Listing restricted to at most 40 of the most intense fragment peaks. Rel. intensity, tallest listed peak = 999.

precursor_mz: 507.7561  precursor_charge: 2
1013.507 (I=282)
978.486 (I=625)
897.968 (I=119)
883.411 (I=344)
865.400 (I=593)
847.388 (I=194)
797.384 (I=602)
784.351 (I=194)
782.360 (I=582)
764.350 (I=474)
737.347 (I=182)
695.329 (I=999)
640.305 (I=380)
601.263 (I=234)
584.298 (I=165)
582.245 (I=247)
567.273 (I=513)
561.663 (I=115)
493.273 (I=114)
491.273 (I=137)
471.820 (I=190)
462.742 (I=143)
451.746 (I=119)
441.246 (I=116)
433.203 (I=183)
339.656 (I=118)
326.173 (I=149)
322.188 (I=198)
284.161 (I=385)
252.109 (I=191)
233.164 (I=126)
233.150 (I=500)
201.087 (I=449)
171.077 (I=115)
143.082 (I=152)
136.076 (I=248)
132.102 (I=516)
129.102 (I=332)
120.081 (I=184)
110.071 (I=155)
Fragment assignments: 132.102: y_1 +L, 233.150: y_2 +T, 322.188: b_3 +IAH, 567.273: b_5 +NM, 695.329: b_6 +Q, 782.360: b_7 +S, 883.411: b_8 +T, 339.656: b_6-NH3^2, 764.350: b_7-H2O, 865.400: b_8-H2O, 433.203: b_8-H2O^2, 252.109: int(HN), 110.071: H immonium
First choice: IAHNMQSTL
Posterior probability: 99%
Modifications: none
Calculated monoisotopic mass: 1013.4964 Da
Error: +1.2 ppm
Intensity explained: 46%
Cleavages seen: 5 of 8
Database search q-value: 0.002
Taxon: Homo sapiens
Measured neutral mass: 1013.498 Da

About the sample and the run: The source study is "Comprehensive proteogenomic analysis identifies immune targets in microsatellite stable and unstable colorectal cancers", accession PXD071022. Biological source: Homo sapiens. Experimental condition: material: primary tumor tissue (colon); clinical group: colorectal adenocarcinoma; extract: HLA class I peptides (W6/32 immunoprecipitation). Data were acquired on peptides that had not been treated with a protease. Spectra from Orbitrap Ascend.